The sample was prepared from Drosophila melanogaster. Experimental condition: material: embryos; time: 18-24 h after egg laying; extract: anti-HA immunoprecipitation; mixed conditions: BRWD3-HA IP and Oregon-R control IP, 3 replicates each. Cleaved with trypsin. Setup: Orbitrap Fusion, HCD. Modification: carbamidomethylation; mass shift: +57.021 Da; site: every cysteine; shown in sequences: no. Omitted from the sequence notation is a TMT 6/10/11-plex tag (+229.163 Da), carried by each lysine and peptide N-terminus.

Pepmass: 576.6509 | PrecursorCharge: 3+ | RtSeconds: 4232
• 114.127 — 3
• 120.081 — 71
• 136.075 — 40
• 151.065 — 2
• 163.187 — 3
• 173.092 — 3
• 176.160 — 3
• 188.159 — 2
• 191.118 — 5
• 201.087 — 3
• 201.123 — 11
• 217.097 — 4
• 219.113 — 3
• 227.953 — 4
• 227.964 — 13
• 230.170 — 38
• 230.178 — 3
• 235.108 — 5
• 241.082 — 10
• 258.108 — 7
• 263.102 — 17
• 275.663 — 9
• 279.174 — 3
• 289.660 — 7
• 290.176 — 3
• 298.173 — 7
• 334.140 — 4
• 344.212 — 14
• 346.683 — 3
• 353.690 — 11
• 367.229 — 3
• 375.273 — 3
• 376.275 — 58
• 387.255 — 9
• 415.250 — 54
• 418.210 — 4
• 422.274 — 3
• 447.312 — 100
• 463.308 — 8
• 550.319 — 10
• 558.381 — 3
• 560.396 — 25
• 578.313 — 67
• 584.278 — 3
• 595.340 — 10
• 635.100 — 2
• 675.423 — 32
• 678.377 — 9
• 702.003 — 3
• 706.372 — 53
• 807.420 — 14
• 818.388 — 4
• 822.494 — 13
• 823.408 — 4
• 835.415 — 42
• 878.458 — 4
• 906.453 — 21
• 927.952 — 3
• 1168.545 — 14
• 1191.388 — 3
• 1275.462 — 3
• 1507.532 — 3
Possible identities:
#1 NAYQEAFDIAK [99%]
Mods: only the fixed ones
Chemical formula: C73[13C]8H124N16[15N]2O23
Calculated mass: 1726.9296 Da
Precursor error: +0.7 ppm
Intensity explained: 82%
Bond coverage: 10 of 10
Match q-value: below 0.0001
Protein match: Isoform VI' of 14-3-3 protein zeta (14-3-3zeta, P29310-2)
Position in protein: 150-160
Precursor neutral mass: 1726.931 Da
Order taken from the database: none
Labelled peaks: y1 (376.275), y2 (447.312), y3 (560.396), y4 (675.423), y5 (822.494), b1 (344.212), b2 (415.250), b3 (578.313), b4 (706.372), b5 (835.415), b6 (906.453), b8 (1168.545), b5-NH3 (818.388), a2 (387.255), a3 (550.319), a4 (678.377), a5 (807.420), a6 (878.458), int(EA-CO) (173.092), int(AF-CO) (191.118), int(EA) (201.087), int(AF) (219.113), int(AY) (235.108), int(QE) (258.108), int(FD) (263.102), int(AFD) (334.140), immonium F (120.081), immonium Y (136.075), tag ion (230.170)